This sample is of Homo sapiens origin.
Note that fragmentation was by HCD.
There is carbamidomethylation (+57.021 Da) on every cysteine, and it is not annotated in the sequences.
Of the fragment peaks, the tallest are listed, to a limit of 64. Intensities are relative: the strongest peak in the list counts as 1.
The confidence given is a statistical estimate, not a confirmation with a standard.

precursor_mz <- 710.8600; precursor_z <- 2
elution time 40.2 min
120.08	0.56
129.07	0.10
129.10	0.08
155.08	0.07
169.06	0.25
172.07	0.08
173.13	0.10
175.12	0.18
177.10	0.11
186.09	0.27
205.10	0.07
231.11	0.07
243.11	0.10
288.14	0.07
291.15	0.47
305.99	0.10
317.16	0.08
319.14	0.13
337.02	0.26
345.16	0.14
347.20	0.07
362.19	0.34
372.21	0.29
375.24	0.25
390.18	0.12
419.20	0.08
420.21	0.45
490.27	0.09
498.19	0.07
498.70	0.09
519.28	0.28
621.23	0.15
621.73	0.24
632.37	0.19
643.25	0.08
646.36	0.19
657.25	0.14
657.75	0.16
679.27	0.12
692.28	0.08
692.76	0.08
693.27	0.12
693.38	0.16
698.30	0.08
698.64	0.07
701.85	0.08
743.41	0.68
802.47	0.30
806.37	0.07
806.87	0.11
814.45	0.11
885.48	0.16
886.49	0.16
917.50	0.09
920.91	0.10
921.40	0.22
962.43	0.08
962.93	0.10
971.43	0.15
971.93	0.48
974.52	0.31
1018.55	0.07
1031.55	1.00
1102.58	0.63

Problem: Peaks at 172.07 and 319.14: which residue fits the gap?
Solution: Between the peaks lies a gap of 147.07, matching phenylalanine (F), for which the residue mass is 147.07.

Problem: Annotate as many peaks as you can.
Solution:
1031.55 y11
1102.58 y12
120.08 imm(F)
291.15 a4
420.21 y4
362.19 a5
974.52 y10
802.47 y8
519.28 y5
632.37 y6
319.14 b4
390.18 b5
917.50 y9
172.07 b3
129.10 y1-H2O

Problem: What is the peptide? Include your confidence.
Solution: {"GGGFAGGDGLLVGSEK": 0.99}
Probable second peptide in the scan: GQVGGEINVEM[+15.9949]DAAPGVDLSR, 3+, precursor 710.68. Ions: y1 175.12, b2 186.09, y3 375.24, y4 490.27, y6 646.36, y7 743.41, y8 814.45, y9 885.48